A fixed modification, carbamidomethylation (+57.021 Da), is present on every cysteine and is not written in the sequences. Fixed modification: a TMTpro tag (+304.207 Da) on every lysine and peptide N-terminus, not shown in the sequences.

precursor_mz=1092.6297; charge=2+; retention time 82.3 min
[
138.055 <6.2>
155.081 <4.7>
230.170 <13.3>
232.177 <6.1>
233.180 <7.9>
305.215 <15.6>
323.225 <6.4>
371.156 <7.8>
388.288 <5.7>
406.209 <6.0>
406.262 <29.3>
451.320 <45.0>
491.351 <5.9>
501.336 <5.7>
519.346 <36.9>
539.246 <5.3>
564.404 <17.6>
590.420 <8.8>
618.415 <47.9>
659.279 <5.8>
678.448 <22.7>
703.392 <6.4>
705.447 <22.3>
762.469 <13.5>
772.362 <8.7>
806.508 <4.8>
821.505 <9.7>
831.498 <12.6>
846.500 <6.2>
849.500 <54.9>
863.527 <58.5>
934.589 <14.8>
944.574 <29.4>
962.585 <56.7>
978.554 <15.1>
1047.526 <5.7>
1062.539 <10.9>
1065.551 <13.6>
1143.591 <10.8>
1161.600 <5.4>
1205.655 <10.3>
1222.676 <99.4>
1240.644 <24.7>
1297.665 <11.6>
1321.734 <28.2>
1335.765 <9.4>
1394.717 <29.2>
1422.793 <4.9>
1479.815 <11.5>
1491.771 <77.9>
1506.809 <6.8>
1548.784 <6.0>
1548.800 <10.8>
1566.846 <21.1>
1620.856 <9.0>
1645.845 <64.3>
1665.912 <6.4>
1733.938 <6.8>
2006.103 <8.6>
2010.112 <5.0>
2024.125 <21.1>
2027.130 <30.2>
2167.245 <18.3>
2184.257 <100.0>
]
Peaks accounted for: tag ion 305.215, b1 406.262, y1 451.320, a2 491.351, b2-18 501.336, b2 519.346, y2 564.404, a3 590.420, b3 618.415, int(PFDGQN) 659.279, y3 678.448, y10-17^2+ 703.392, b4 705.447, b5 762.469, y4 806.508, a6 821.505, y5-17 846.500, b6 849.500, y5 863.527, a7 934.589, b7-18 944.574, b7 962.585, y6 978.554, y8-17 1205.655, y8 1222.676, b10 1321.734, y9 1335.765, y10 1422.793, y11 1479.815, b12 1506.809, y12 1566.846, b13 1620.856, y13 1665.912, b14 1733.938, precursor 2184.257
Proposed sequence: TLVSGSLPFDGQNLK (99%)
Formula: C86[13C]14H164N20[15N]4O29
Precursor mass error: +0.1 ppm
Explained intensity: 66%
Cleavages seen: 13 of 14
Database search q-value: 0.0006
Neutral mass: 2183.245 Da
Order taken from the database: P8-F9

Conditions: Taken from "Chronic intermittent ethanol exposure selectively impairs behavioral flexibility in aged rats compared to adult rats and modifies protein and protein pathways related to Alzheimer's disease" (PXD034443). Derived from Rattus norvegicus. Hippocampus homogenized in 8 M urea/HEPES by sonication, reduced with TCEP, alkylated with iodoacetamide, trypsin digested; TMTpro labelled, fractionated, phosphopeptides enriched for phospho runs; analysed on Q Exactive HF. The proteins underwent trypsin digestion. Instrument | Q Exactive HF.